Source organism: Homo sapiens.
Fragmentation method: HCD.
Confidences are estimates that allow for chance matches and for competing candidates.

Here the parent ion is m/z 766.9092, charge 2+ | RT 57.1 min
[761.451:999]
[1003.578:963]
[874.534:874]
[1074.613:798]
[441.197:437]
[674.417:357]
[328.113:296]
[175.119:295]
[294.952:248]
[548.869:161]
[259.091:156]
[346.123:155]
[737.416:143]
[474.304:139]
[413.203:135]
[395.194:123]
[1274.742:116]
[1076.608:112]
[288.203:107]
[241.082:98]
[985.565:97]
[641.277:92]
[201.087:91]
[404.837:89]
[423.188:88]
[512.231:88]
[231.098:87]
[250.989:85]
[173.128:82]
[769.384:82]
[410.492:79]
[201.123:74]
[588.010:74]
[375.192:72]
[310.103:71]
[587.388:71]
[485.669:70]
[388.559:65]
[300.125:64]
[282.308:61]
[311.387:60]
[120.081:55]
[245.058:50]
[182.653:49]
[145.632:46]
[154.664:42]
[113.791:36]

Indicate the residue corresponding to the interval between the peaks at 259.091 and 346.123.
The residue mass of serine (S) is 87.032, which matches the gap of 87.032.

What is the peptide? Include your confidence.
- EESLAELSSLSVLR (99%)

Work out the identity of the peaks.
173.128 internal SL-CO
175.119 y1
201.087 internal AE
201.123 internal SL
231.098 a2
241.082 b2-H2O
259.091 b2
288.203 y2
328.113 b3-H2O
346.123 b3
441.197 b4-H2O
474.304 y4
512.231 b5-H2O
587.388 y5
641.277 b6-H2O
674.417 y6
761.451 y7
874.534 y8
985.565 y9-H2O
1003.578 y9
1074.613 y10
1274.742 y12